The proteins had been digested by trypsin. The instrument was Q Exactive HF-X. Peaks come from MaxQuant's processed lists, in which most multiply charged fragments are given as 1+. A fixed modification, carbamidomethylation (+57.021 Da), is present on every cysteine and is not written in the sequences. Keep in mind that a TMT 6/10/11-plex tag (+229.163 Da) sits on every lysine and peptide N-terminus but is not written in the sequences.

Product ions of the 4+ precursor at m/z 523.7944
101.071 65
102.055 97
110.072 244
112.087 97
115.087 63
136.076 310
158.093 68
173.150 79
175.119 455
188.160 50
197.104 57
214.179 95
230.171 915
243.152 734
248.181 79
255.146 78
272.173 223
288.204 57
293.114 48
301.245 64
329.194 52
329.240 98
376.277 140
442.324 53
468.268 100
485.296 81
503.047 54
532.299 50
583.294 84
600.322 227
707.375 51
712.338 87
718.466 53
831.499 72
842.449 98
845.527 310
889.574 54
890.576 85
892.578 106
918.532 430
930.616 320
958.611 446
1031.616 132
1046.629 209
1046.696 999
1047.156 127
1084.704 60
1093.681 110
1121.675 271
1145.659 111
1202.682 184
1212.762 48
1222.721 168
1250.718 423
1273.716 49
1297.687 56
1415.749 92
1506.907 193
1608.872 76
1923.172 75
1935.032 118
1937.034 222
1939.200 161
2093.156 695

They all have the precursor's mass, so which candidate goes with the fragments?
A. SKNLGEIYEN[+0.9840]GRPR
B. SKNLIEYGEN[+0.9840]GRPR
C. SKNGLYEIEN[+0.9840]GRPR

C
The matched b and y ions number 6 for A, 5 for B and 10 for C.

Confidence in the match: near certain, 99%
Peak annotations:
175.12 y1
272.17 y2
485.30 y4
243.15 y4²⁺
600.32 y5
842.45 y7
845.53 b4
958.61 b5
1121.68 b6
1250.72 b7
158.09 y1-NH3
255.15 y2-NH3
468.27 y4-NH3
583.29 y5-NH3
712.34 y6-NH3
930.62 a5
1093.68 a6
1222.72 a7
102.06 imm E
112.09 imm R-NH3
136.08 imm Y
230.17 tag ion